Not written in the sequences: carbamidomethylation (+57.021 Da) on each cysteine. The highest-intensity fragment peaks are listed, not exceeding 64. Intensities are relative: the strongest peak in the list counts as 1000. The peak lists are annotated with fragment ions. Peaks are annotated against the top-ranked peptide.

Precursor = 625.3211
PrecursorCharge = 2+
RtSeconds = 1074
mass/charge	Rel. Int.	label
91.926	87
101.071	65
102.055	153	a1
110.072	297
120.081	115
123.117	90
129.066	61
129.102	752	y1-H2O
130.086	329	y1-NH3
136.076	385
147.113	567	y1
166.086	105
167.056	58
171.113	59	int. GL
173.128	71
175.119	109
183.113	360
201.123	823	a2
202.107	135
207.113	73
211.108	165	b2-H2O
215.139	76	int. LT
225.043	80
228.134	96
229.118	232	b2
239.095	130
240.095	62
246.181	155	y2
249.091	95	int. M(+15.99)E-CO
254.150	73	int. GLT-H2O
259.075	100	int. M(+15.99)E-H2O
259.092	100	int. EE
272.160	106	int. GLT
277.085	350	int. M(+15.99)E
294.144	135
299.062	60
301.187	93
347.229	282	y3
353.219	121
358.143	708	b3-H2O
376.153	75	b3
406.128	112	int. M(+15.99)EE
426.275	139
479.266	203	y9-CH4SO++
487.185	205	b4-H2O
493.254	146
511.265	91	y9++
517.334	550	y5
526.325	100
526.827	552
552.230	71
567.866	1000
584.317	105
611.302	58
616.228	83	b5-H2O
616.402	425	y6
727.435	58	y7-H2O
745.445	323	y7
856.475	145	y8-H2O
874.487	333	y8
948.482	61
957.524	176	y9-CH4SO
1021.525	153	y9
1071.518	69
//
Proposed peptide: EVM(+15.99)EEVGLTVK 99%
Modifications: oxidation on M3
Molecular formula: C53H92N12O20S
Theoretical neutral mass: 1248.6272 Da
Precursor mass error: +0.4 ppm
Matched intensity: 61%
Bonds covered: 8 of 10
Protein match: GDP-mannose pyrophosphatase (COPRO5265_0788, B5Y8N8)
Protein's organism: Coprothermobacter proteolyticus

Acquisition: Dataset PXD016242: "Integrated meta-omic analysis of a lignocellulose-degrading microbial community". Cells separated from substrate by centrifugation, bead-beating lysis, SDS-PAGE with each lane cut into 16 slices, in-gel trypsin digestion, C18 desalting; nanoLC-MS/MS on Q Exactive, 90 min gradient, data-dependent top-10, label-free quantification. Conditions of this sample: organism: SEM1b microbial consortium (Ruminiclostridium thermocellum, Coprothermobacter proteolyticus, Methanothermobacter thermautotrophicus and others); material: cells from culture; medium: spruce cellulose medium; time: 13 h. The protease used was trypsin. Note that the data were acquired on Q Exactive with HCD fragmentation.